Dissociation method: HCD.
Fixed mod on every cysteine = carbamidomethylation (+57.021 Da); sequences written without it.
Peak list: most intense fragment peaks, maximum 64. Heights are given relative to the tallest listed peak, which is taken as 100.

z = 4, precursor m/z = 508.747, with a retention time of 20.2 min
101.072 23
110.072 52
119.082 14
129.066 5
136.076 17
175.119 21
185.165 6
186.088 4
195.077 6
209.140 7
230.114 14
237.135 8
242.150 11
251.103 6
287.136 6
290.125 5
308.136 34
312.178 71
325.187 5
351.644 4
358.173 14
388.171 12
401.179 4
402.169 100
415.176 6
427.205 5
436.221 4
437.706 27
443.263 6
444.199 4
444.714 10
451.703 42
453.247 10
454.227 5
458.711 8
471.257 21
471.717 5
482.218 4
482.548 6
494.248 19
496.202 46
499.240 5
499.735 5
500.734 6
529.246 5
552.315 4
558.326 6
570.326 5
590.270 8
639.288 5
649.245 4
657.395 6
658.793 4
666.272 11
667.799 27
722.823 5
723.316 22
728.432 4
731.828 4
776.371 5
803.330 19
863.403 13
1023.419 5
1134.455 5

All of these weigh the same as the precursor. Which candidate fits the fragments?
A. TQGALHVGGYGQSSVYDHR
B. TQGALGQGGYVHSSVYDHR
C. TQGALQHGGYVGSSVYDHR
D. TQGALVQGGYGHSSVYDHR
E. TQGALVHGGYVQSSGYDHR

(D)
Compare the matched b and y ions: 10 for A, 11 for B, 10 for C, 16 for D and 10 for E.

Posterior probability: 0.99
Interpreted peaks:
y2 312.178
imm H 110.072
y12(2+) 667.799
imm Q 101.072
y13-17(2+) 723.316
b5 471.257
y1 175.119
imm Y 136.076
b2 230.114
b4 358.173
y7 863.403
GAL internal 242.150
b5-18 453.247
y4 590.270
b3 287.136
y8(2+) 500.734
GYGH internal 415.176
a5 443.263
y6 776.371
y9(2+) 529.246
y11(2+) 639.288
b5-17 454.227
GA internal 129.066
y13-18(2+) 722.823
y3 427.205
b6 570.326
b6-18 552.315
y13(2+) 731.828
QG internal 186.088
y12-18(2+) 658.793